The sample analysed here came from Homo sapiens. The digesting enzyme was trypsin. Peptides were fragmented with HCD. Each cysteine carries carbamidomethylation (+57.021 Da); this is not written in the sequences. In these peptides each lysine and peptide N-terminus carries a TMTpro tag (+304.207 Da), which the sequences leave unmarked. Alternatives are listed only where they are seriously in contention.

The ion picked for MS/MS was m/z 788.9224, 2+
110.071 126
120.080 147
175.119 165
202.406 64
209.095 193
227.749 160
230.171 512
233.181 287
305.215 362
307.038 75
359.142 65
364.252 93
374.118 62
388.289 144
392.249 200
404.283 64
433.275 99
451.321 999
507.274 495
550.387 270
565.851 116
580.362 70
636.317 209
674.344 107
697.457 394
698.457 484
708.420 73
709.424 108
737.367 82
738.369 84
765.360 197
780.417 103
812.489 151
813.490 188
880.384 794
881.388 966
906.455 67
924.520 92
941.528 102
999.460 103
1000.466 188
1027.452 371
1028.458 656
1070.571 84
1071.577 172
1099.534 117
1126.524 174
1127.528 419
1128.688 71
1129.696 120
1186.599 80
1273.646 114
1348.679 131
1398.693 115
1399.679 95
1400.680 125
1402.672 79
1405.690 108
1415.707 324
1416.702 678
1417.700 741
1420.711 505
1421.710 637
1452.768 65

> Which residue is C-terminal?
Lysine, written K.

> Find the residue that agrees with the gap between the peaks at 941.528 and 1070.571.
The distance between the peaks is 129.043, which fits the residue mass of glutamate (E), 129.043.

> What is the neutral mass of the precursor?
With 1.00728 as the proton mass, (m/z − 1.00728) × 2 = 1575.830 Da.

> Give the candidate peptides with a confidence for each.
1. SDEEDFVK, probability 99%

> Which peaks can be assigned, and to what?
imm(F) 120.080
intact tag 305.215
a1 364.252
internal-DEE 374.118
b1 392.249
y1 451.321
b2 507.274
y2 550.387
b3 636.317
y3 697.457
a4 737.367
b4 765.360
parent-NH3++ 780.417
y4 812.489
b5 880.384
y5 941.528
a6 999.460
b6 1027.452
y6 1070.571
b7 1126.524